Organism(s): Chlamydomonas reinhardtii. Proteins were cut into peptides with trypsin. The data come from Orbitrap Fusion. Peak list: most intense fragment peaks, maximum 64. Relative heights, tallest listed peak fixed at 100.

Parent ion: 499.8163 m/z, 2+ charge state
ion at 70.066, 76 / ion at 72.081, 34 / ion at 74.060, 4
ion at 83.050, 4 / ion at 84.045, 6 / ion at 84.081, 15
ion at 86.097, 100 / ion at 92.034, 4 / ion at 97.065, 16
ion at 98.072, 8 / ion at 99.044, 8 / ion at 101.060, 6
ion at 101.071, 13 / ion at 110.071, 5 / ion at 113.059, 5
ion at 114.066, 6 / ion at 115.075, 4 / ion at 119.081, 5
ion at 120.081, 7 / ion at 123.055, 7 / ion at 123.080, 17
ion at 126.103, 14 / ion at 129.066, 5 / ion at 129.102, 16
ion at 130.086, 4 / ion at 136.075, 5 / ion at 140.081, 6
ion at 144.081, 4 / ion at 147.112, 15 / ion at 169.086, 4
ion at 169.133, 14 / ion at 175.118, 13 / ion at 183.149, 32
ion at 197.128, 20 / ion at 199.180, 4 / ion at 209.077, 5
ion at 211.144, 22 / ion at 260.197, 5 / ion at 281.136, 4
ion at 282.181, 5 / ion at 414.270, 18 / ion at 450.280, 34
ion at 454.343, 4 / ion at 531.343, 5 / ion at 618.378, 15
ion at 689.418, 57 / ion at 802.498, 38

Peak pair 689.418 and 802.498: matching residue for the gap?
The spacing comes out at 113.080. That corresponds to leucine or isoleucine (L/I), residue mass 113.084.

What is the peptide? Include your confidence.
- VPLASGTLLK | 99%

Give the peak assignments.
147.112	y1
260.197	y2
531.343	y5
618.378	y6
689.418	y7
802.498	y8
450.280	y9^2
197.128	b2
129.102	y1-H2O
130.086	y1-NH3
169.133	a2
183.149	internal PL-CO
211.144	internal PL
282.181	internal PLA
70.066	P immonium
72.081	V immonium
74.060	T immonium
84.081	K-NH3 immonium
86.097	L/I immonium

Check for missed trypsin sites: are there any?
No.

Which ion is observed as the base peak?
Assignment for m/z 86.097: L/I immonium, i.e. the immonium ion of leucine or isoleucine.

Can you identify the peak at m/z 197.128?
The peak at m/z 197.128 comes from b2, that is, the first 2 residues (VP), charge 1+.

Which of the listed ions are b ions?
b2.